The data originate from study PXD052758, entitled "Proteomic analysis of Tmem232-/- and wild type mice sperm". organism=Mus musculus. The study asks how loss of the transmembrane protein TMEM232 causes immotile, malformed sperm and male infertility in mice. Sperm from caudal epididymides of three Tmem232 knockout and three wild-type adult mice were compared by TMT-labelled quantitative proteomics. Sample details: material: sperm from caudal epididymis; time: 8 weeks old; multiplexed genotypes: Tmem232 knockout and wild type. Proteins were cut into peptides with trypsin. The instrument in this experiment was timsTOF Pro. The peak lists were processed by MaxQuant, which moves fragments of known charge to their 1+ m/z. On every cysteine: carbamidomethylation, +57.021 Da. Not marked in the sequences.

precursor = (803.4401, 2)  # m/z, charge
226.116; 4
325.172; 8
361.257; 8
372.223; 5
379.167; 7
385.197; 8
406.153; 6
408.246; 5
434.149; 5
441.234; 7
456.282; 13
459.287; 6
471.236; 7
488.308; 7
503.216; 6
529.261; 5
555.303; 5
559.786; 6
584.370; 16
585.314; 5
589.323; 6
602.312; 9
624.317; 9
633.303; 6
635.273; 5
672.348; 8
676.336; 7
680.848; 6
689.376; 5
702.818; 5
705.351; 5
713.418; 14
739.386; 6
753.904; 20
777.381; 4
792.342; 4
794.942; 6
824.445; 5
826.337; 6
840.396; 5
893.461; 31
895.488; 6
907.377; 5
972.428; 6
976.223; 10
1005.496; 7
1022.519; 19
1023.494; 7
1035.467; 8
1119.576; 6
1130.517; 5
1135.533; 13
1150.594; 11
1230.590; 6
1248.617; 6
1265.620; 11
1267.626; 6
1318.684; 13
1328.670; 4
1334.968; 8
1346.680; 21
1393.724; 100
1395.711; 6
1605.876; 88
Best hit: VIKDKEEFEEVLK (confidence 99%)
Elemental formula: C73H120N16O24; Precursor error: -0.3 ppm; Intensity explained: 61%; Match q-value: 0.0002; Source protein: Thioredoxin domain-containing protein 2 (Txndc2, Q6P902); Neutral mass: 1604.866 Da; Order not shown by the fragments: E7-E9, L12-K13
What each peak is: y(11) at 1393.724 | parent at 1605.876 | y(7) at 893.461 | b(11) at 1346.680 | y(12)++ at 753.904 | y(8) at 1022.519 | b(5) at 584.370 | b(6) at 713.418 | b(4) at 456.282 | a(11) at 1318.684 | y(10) at 1265.620 | y(9) at 1150.594 | b(10)++ at 624.317 | y(8)-NH3 at 1005.496 | y(4) at 488.308 | y(10)-NH3 at 1248.617 | parent-NH3++ at 794.942 | b(10)-NH3 at 1230.590 | b(9)++ at 559.786 | KDK internal at 372.223 | b(7)-H2O at 824.445 | b(11)-H2O at 1328.670